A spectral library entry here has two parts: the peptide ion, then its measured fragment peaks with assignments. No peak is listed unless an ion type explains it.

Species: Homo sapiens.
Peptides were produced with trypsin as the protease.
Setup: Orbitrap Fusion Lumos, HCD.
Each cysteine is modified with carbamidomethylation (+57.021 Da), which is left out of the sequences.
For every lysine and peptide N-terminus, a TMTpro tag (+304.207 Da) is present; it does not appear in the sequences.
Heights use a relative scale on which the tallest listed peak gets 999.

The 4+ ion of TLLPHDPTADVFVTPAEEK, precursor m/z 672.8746
120.081	219	immonium F
141.102	129	int(PA-CO)
169.097	80	int(PA)
235.119	33	int(PH)
270.145	41	int(PTA)
298.139	86	int(PAE)
350.146	63	int(PHD)
385.171	113	int(DPTA)
427.182	39	int(PAEE)
430.246	35	y5-H2O^2+
433.775	48	b5^2+
439.251	285	y5^2+
451.320	268	y1
484.240	41	int(PTADV)
489.775	55	y6^2+
491.288	221	b6^2+
519.346	95	b2
580.363	250	y2
581.333	37	b8-H2O^2+
590.339	67	b8^2+
616.852	40	b9-H2O^2+
625.857	78	b9^2+
632.430	373	b3
683.370	999	b10^2+
691.395	51	y3-H2O
709.405	267	y3
732.904	606	b11^2+
780.442	222	y4
806.438	271	b12^2+
855.973	42	b13^2+
866.541	77	b5
877.495	388	y5
897.491	38	b14-H2O^2+
978.542	47	y6
981.568	185	b6
Match probability: 99%